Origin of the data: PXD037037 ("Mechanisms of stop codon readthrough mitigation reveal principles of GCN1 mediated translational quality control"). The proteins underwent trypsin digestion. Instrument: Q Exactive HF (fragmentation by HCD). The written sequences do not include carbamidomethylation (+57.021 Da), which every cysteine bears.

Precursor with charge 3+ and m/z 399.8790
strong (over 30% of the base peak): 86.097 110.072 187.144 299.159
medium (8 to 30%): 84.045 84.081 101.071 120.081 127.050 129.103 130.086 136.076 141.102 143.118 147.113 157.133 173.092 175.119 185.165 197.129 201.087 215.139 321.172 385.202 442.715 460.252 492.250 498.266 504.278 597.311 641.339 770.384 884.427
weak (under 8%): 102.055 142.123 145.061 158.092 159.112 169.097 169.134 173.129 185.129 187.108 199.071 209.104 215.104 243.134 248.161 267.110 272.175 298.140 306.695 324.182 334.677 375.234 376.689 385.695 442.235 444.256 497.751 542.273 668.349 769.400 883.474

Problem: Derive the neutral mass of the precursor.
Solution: A neutral mass of 1196.615 Da follows from (m/z − 1.00728) × 3.

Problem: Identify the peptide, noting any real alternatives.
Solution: TLVDTAHGIDR, 99%

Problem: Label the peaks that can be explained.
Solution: imm(L/I) (86.10), imm(H) (110.07), y1-NH3 (158.09), int TA (173.09), y1 (175.12), int VD-CO (187.11), a2 (187.14), b2-H2O (197.13), int AH (209.10), int VD (215.10), b2 (215.14), y5²⁺ (299.16), y6²⁺ (334.68), y7-NH3²⁺ (376.69), y7²⁺ (385.20), y8²⁺ (442.72), y4 (460.25), y9²⁺ (492.25), y5 (597.31), y6 (668.35), y7 (769.40), y8 (884.43)

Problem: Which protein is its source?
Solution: Beta-glucuronidase (CELE_Y105E8B.9, Q95Q32, Caenorhabditis elegans), residues 452 to 462.

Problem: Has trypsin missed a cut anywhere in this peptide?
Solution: The peptide contains none.

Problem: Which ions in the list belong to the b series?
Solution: b2.